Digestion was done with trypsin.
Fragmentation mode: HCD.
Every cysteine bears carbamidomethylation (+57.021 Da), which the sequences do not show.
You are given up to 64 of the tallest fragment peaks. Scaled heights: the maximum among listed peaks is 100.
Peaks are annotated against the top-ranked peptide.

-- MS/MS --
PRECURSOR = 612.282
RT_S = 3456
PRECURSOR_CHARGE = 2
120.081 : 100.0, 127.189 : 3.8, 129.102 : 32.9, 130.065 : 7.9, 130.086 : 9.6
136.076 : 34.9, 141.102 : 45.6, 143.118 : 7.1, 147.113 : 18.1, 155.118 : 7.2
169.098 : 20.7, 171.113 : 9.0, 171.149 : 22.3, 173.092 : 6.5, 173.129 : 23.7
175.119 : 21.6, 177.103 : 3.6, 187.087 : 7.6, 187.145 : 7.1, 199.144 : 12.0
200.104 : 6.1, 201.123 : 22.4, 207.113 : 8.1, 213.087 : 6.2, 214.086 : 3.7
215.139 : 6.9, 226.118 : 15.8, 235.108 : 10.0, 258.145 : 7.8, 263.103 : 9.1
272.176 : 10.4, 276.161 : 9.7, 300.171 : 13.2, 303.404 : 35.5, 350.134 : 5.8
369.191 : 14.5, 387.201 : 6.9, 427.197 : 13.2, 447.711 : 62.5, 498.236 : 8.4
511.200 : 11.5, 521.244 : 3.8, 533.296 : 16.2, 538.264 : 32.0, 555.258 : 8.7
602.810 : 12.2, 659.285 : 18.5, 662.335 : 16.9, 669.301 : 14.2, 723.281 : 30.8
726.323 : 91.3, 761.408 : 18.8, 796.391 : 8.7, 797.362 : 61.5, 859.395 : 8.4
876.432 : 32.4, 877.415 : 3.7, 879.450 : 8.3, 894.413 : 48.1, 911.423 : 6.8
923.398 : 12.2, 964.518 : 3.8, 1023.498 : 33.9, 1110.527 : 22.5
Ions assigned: F immonium (120.08) | y1 (175.12) | internal-PAG (226.12) | internal-AFPA (387.20) | b4 (427.20) | y8 2+ (447.71) | b5 (498.24) | y9 2+ (521.24) | y4 (538.26) | b6 (555.26) | y5 (669.30) | y6 (726.32) | y7 (797.36) | y8 (894.41)
Possible sequences: {"(-17.03)-QAFPAGMSFER": "99%"}
Matched intensity: 41% | Cleavages seen: 7 of 10 | Observed mass: 1222.549 Da | Residues whose order the peaks leave open: Q1-A2, S8-E10
Probably co-isolated: LSFDVEGSIEK (2+), giving y1 (147.11) | b2 (201.12) | y5 (533.30) | y6 (662.34) | y7 (761.41) | y8 (876.43) | y9 (1023.50) | y10 (1110.53)